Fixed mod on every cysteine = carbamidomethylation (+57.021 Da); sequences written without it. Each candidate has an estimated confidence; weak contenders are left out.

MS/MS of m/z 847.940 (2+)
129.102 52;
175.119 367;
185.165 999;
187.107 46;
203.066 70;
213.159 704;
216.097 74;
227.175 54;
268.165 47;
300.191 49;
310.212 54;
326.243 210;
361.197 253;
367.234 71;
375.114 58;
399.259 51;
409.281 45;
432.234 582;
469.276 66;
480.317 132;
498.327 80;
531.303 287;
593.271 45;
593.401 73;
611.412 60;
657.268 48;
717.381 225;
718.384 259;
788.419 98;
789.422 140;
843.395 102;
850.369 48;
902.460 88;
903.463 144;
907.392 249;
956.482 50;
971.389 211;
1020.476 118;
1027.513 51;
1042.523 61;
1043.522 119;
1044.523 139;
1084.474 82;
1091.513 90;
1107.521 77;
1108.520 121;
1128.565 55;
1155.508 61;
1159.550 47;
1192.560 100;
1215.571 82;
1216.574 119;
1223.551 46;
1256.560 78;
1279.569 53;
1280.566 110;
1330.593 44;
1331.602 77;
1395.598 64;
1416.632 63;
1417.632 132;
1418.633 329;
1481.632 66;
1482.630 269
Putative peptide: IVILTALGQESM(ox)TM(ox)R
Confidence: 90%
Not ruled out: nothing close
Modified residues: oxidation on M12 and oxidation on M14 | Calculated monoisotopic mass: 1693.8743 Da | Matched intensity: 41% | Bond coverage: 8 of 14 | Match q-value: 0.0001 | Observed mass: 1693.865 Da | Order not shown by the fragments: I1-V2, G8-E10, S11-M14
Labelled peaks: 175.119 is y1; 185.165 is a2; 213.159 is b2; 326.243 is b3; 399.259 is int(ILTA); 593.271 is y5-CH4SO; 593.401 is b6-H2O; 611.412 is b6; 657.268 is y5; 850.369 is y7-CH4SO; 907.392 is y8-CH4SO; 971.389 is y8; 1020.476 is y9-CH4SO; 1084.474 is y9; 1091.513 is y10-CH4SO; 1155.508 is y10; 1192.560 is y11-CH4SO; 1256.560 is y11

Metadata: Species sampled: Moorella thermoacetica ATCC 39073. The sample was digested using trypsin. Note that the data were acquired on Exactive Plus with HCD fragmentation.